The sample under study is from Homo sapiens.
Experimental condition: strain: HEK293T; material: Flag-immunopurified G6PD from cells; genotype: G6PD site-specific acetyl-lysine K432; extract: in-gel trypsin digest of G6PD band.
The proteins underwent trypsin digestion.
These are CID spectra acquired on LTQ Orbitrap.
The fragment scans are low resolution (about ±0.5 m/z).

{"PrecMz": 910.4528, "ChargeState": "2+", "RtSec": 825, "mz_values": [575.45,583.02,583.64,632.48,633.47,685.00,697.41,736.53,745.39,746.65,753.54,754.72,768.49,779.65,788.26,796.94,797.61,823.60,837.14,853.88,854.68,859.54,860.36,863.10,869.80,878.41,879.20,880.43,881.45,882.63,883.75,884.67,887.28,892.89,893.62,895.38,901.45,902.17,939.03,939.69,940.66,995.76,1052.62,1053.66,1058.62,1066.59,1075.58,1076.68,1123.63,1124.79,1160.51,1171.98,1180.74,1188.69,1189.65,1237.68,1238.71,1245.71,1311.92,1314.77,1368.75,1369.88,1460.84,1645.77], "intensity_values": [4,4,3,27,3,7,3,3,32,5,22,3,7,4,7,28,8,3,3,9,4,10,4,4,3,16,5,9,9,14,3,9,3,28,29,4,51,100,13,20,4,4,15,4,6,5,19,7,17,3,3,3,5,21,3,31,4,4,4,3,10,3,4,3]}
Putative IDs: {"LNSHMNALH[Carbamidomethyl]LGSQANR": "high"}
Calculated monoisotopic mass: 1818.8907 Da
Precursor error: +0.2 ppm
Matched intensity: 53%
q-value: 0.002
From protein: Glucose-6-phosphate 1-dehydrogenase (G6PD, P11413)
Organism: Homo sapiens
Fragment matches:
575.45: y_5
632.48: y_6
633.47: y_6 isotope
685.00: y_12^2
697.41: b_6
745.39: y_7
753.54: y_13^2
768.49: b_7
796.94: y_14^2
853.88: y_15^2
901.45: p-H2O^2
939.69: y_8
940.66: y_8 isotope
1052.62: y_9
1053.66: y_9 isotope
1058.62: b_9-NH3
1075.58: b_9
1076.68: b_9 isotope
1123.63: y_10
1124.79: y_10 isotope
1188.69: b_10
1189.65: b_10 isotope
1237.68: y_11
1238.71: y_11 isotope
1245.71: b_11
1314.77: b_12-H2O
1368.75: y_12
1369.88: y_12 isotope
1460.84: b_13
1645.77: b_15